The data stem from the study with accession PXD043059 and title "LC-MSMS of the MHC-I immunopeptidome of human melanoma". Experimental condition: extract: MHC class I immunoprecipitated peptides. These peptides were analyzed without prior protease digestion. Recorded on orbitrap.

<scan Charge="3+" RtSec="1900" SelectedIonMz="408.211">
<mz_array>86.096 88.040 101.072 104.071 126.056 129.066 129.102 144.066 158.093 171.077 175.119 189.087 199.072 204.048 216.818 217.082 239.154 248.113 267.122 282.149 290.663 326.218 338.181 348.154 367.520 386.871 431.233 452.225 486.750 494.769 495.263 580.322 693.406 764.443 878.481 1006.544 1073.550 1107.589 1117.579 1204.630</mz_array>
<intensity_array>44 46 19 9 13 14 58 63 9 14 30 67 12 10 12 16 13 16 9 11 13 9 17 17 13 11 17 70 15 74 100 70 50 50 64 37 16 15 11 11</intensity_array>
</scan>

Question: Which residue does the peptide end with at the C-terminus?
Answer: Arginine, i.e. R.

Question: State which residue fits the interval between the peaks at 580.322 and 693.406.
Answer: The interval measures 113.084 and matches leucine or isoleucine (L/I), residue mass 113.084.

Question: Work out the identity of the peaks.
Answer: 175.119 (y1) | 338.181 (y2) | 452.225 (y3) | 580.322 (y4) | 290.663 (y4^2) | 693.406 (y5) | 764.443 (y6) | 878.481 (y7) | 1006.544 (y8) | 1107.589 (y9) | 217.082 (b2) | 158.093 (y1-17) | 282.149 (y4-17^2) | 431.233 (y7-17^2) | 495.263 (y8-17^2) | 199.072 (b2-18) | 88.040 (a1) | 189.087 (a2) | 86.096 (Imm-L/I) | 101.072 (Imm-Q)

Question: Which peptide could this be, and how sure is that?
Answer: DTQNALKNYR - secure, 99%